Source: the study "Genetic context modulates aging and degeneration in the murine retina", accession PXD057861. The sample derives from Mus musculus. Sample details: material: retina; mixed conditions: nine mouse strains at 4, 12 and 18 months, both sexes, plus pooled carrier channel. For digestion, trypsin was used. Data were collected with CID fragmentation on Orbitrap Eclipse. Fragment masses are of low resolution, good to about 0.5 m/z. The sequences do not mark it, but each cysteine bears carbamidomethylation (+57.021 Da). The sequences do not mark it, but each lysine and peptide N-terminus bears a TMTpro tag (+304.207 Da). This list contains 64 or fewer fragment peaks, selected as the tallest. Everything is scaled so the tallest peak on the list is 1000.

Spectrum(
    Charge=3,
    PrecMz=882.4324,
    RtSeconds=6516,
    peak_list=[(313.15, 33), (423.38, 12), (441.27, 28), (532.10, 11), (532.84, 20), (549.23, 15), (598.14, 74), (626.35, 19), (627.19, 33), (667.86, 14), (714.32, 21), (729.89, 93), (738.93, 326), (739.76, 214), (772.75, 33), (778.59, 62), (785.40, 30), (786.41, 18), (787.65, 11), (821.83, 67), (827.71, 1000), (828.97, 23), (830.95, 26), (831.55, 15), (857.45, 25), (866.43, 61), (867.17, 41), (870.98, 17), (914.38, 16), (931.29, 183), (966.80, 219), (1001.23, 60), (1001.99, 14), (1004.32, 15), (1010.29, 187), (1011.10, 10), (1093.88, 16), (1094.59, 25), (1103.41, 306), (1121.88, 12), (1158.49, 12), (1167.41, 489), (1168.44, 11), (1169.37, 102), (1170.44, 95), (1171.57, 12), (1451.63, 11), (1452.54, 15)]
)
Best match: VQHAPPEMGPQPSAEASWQFF (confidence 99%)
Modifications: only the fixed ones; Molecular formula: C115[13C]7H174N28[15N]2O34S; Theoretical neutral mass: 2644.2705 Da; Precursor mass error: +1.8 ppm; Intensity explained: 61%; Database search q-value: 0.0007; Neutral mass: 2644.275 Da; Peptide ends: one end was not made by the enzyme
Labelled peaks:
1167.41 → b19^2
738.93 → b11^2
1103.41 → b18^2
966.80 → b16^2
1010.29 → b17^2
931.29 → b15^2
1169.37 → y10
1170.44 → y10 M+1
729.89 → b11-H2O^2
598.14 → b8^2
821.83 → b13-H2O^2
778.59 → b12-H2O^2
866.43 → b14^2
1001.23 → b17-H2O^2
313.15 → y2
627.19 → y4
785.40 → y6
441.27 → y3
830.95 → b13^2
857.45 → b14-H2O^2
714.32 → y5
786.41 → y6 M+1
1451.63 → y13